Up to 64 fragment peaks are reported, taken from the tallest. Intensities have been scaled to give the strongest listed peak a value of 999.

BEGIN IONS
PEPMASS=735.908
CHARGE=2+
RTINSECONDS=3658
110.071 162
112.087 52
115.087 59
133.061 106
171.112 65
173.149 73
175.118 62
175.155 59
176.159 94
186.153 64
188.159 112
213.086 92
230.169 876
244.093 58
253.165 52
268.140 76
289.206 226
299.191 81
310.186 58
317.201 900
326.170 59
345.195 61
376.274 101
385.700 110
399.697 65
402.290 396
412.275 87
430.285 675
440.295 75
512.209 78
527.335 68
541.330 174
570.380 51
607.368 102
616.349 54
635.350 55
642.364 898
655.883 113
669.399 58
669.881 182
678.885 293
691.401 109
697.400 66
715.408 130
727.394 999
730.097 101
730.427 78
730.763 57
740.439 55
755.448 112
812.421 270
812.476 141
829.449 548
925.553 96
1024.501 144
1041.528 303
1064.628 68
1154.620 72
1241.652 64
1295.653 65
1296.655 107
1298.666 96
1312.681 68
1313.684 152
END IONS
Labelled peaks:
  133.061 y1
  829.449 y7
  1041.528 y9
  1154.620 y10
  317.201 b1
  430.285 b2
  527.335 b3
  642.364 b4
  755.448 b5
  812.476 b6
  925.553 b7
  541.330 b8²⁺
  669.881 b10²⁺
  244.093 y2-H2O
  812.421 y7-NH3
  1024.501 y9-NH3
  412.275 b2-H2O
  1064.628 b8-NH3
  289.206 a1
  402.290 a2
  727.394 parent-NH3²⁺
  171.112 internal LG
  213.086 internal PD
  326.170 internal LPD
  440.295 internal LGLR
  112.087 imm. R-NH3
  230.169 whole tag
Peptide call: [+229.1629]-SLPDLGLRQEN
Estimated confidence: 99%
Formula: C60[13C]4H108N17[15N]O21
Share of listed intensity explained: 70%
Precursor neutral mass: 1469.801 Da
Cleavage: one end was not made by the enzyme

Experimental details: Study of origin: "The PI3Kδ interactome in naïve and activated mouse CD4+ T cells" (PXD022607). Organism: Mus musculus. Sample details: material: CD4+ T cell blasts; extract: streptavidin affinity purification; mixed: p110δ-AviTag vs control pull-down, unstimulated vs TCR-stimulated. Proteolytic enzyme: trypsin. The instrument in this experiment was Q Exactive Plus; ions were fragmented by HCD.